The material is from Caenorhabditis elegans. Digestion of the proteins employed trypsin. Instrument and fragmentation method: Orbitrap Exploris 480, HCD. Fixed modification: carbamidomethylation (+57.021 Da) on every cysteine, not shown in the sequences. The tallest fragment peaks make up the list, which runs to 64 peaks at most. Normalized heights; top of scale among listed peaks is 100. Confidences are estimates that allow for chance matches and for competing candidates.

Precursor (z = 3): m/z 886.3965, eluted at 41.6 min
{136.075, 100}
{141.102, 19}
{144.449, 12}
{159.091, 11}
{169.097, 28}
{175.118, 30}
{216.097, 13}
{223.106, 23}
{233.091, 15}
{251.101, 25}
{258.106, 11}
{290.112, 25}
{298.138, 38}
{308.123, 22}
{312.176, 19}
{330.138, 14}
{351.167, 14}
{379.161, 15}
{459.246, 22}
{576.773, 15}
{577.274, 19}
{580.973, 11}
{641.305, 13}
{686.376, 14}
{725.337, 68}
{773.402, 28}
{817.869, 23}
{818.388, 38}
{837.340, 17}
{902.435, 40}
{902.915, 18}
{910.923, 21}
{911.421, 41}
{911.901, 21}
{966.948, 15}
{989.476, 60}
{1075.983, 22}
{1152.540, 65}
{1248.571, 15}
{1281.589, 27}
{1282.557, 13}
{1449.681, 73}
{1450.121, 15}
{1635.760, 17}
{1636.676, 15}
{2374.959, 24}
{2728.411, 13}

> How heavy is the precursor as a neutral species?
It comes to 2656.168 Da, via (m/z − 1.00728) × 3.

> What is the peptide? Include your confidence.
YSGAESNQWGGAPAEYSESNLFHR (near certain, 99%)

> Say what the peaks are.
m/z 175.118: y1
m/z 312.176: y2
m/z 459.246: y3
m/z 686.376: y5
m/z 773.402: y6
m/z 902.435: y7
m/z 989.476: y8
m/z 1152.540: y9
m/z 576.773: y9++
m/z 1281.589: y10
m/z 641.305: y10++
m/z 1449.681: y12
m/z 725.337: y12++
m/z 817.869: y15++
m/z 910.923: y16++
m/z 251.101: b2
m/z 308.123: b3
m/z 379.161: b4
m/z 837.340: b8
m/z 233.091: b2-H2O
m/z 290.112: b3-H2O
m/z 223.106: a2
m/z 351.167: a4
m/z 141.102: int. AP-CO
m/z 169.097: int. AP
m/z 216.097: int. SGA
m/z 258.106: int. GAE
m/z 298.138: int. PAE
m/z 330.138: int. SNQ
m/z 136.075: imm(Y)
m/z 159.091: imm(W)
m/z 577.274: y9++ isotope
m/z 911.421: y16++ isotope